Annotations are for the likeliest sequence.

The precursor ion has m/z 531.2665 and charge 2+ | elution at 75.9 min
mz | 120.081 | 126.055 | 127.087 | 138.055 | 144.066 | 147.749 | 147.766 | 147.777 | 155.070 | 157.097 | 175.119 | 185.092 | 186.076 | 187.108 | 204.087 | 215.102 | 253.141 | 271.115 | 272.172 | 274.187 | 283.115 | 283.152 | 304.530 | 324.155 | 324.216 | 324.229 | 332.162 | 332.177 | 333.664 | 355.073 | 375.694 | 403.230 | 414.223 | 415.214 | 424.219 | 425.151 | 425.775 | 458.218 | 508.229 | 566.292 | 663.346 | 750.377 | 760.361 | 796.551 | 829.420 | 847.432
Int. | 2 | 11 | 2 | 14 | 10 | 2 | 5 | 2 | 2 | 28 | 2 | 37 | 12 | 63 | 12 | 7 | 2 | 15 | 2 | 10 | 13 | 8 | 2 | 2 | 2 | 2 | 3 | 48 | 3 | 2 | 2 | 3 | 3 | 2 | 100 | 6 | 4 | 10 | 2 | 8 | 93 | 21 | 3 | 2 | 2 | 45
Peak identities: 157.097 -> internal PS-CO, 175.119 -> y1, 185.092 -> internal PS, 187.108 -> a2, 215.102 -> b2, 274.187 -> y2, 332.177 -> y5++, 375.694 -> y6++, 403.230 -> y3, 415.214 -> y7-H2O++, 424.219 -> y7++, 566.292 -> y4, 663.346 -> y5, 750.377 -> y6, 829.420 -> y7-H2O, 847.432 -> y7
Candidates, best first:
* DVPSPYEVR 99%
Monoisotopic mass: 1060.5189 Da
Precursor mass error: -0.4 ppm
Explained intensity: 75%
Backbone bonds with an ion: 7 of 8
Protein's organism: Homo sapiens
Precursor neutral mass: 1060.518 Da

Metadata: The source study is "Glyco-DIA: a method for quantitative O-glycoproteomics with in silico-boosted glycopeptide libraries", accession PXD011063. organism=Homo sapiens. The sample: material: serum; depletion: top 12 abundant proteins depleted; extract: Jacalin lectin enrichment (T/Tn glycopeptides), high-pH fractionated. The protein sample was treated with trypsin for digestion. Instrument: Orbitrap Fusion (fragmentation by HCD).